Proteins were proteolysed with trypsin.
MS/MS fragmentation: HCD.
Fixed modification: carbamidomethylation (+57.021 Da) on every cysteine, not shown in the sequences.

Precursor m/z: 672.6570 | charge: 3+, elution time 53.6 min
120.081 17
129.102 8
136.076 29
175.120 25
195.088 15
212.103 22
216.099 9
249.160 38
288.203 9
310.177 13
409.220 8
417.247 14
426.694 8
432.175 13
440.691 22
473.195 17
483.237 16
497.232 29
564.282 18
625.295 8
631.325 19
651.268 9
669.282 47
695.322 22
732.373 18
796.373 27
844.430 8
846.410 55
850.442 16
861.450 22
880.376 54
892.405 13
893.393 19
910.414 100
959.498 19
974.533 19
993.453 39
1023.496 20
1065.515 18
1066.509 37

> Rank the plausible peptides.
GAGHTNMPNLLNTMM(ox)ELR 95%

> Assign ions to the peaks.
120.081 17 unassigned
129.102 8 unassigned
136.076 29 unassigned
175.120 25 y1
195.088 15 internal GH
212.103 22 internal PN
216.099 9 internal TN
249.160 38 unassigned
288.203 9 y2
310.177 13 unassigned
409.220 8 unassigned
417.247 14 y3
426.694 8 unassigned
432.175 13 b9-NH3^2
440.691 22 b9^2
473.195 17 unassigned
483.237 16 unassigned
497.232 29 b10^2
564.282 18 y4
625.295 8 unassigned
631.325 19 y5-CH4SO
651.268 9 b7-H2O
669.282 47 b7
695.322 22 y5
732.373 18 y6-CH4SO
796.373 27 y6
844.430 8 unassigned
846.410 55 y7-CH4SO
850.442 16 unassigned
861.450 22 unassigned
880.376 54 b9
892.405 13 y7-H2O
893.393 19 y7-NH3
910.414 100 y7
959.498 19 y8-CH4SO
974.533 19 unassigned
993.453 39 b10
1023.496 20 y8
1065.515 18 unassigned
1066.509 37 unassigned